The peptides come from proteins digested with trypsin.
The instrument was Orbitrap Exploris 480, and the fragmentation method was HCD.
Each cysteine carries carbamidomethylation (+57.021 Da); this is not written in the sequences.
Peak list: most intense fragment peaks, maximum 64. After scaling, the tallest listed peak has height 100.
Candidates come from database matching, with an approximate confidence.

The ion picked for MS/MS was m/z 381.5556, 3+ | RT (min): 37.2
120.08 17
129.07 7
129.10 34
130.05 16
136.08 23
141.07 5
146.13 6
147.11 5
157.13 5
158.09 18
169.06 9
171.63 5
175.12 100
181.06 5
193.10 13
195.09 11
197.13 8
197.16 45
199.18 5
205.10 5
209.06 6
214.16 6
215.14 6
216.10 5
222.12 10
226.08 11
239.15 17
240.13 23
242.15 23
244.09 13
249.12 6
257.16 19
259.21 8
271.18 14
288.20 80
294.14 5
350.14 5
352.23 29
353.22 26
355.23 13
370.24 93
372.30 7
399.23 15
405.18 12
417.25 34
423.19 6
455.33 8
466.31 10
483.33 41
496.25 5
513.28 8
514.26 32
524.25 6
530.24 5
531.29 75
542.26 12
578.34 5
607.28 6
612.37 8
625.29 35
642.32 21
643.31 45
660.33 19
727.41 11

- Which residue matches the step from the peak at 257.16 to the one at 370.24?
  That is a gap of 113.08, so it matches leucine or isoleucine (L/I) (residue mass 113.08).

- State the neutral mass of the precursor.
  The expression (m/z − 1.00728) × 3 evaluates to 1141.645 Da.

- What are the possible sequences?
  KQLLENELR
Confidence: 99%

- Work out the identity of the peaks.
  120.08 b2-H2O++, 158.09 y1-NH3, 175.12 y1, 214.16 internal QL-CO, 216.10 internal EN-CO, 226.08 internal EN-H2O, 239.15 b2-H2O, 240.13 b2-NH3, 242.15 internal QL, 244.09 internal EN, 257.16 b2, 271.18 y2-NH3, 288.20 y2, 352.23 b3-H2O, 353.22 b3-NH3, 355.23 internal QLL, 370.24 b3, 399.23 y3-H2O, 417.25 y3, 455.33 a4, 466.31 b4-NH3, 483.33 b4, 513.28 y4-H2O, 514.26 y4-NH3, 531.29 y4, 612.37 b5, 642.32 y5-H2O, 643.31 y5-NH3, 660.33 y5